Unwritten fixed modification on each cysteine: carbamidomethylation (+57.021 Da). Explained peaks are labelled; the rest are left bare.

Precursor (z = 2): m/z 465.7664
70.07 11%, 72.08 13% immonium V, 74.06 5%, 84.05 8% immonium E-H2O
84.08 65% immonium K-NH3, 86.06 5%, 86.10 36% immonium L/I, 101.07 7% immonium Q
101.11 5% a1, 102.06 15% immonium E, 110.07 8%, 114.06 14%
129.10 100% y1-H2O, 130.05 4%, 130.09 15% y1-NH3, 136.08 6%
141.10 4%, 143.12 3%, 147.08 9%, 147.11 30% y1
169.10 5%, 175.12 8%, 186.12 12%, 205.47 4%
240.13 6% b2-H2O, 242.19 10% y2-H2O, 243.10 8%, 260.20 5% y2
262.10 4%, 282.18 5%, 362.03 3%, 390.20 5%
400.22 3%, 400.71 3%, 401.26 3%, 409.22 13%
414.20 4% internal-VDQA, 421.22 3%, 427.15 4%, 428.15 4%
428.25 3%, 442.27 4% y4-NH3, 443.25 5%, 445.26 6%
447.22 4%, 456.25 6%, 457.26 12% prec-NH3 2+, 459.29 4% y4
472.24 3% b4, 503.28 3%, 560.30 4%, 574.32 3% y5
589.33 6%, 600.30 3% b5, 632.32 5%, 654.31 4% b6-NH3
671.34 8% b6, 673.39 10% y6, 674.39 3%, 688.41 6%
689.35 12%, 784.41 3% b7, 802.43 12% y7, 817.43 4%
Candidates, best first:
#1 KEVDQAIK | 99%
Mods: none
Molecular formula: C40H71N11O14
Error: +0.1 ppm
Matched intensity: 63%
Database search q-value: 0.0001
Protein: Thioredoxin-like protein 4B (TXNL4B, Q9NX01)
Species: Homo sapiens

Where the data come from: Species sampled: Homo sapiens. Experimental condition: material: anti-Flag immunoprecipitate from whole-cell lysate; extract: Flag affinity pull-down, SDS-PAGE gel bands. Enzyme: trypsin. Tandem mass spectra were obtained on Q Exactive HF by means of HCD fragmentation.